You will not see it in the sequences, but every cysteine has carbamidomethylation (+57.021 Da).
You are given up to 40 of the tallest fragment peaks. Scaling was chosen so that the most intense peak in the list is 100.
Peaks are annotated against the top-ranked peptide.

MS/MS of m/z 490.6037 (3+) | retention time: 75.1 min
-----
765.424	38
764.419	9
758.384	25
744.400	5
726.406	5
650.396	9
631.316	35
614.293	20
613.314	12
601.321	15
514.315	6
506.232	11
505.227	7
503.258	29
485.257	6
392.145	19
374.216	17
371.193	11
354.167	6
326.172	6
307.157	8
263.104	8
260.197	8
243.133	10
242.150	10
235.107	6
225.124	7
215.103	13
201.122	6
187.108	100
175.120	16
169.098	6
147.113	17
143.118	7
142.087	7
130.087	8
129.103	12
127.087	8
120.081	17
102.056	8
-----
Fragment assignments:
| m/z | ion |
|---|---|
| 175.120 | y1 +R |
| 374.216 | y3 +AQ |
| 503.258 | y4 +E |
| 631.316 | y5 +Q |
| 744.400 | y6 +L |
| 242.150 | b2 +LQ |
| 371.193 | b3 +E |
| 613.314 | b5 +LE |
| 726.406 | b6 +L |
| 614.293 | y5-NH3 |
| 307.157 | y5-H2O²⁺ |
| 485.257 | y8-NH3²⁺ |
| 225.124 | b2-NH3 |
| 354.167 | b3-NH3 |
| 102.056 | E immonium |
ID: LQELELLQEAQR
Probability: 0.99
Modifications: none; Formula: C63H108N18O22; Precursor mass error: +0.5 ppm; Share of listed intensity explained: 34%; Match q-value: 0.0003; Protein: Differentially expressed in FDCP 6 homolog (DEF6, Q9H4E7); Residues: 361-372; Protein's organism: Homo sapiens

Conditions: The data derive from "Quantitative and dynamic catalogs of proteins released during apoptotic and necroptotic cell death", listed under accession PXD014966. Organism(s): Homo sapiens. The sample: time: 3 h; method: label-free. The protease used was trypsin. The fragmentation method was HCD.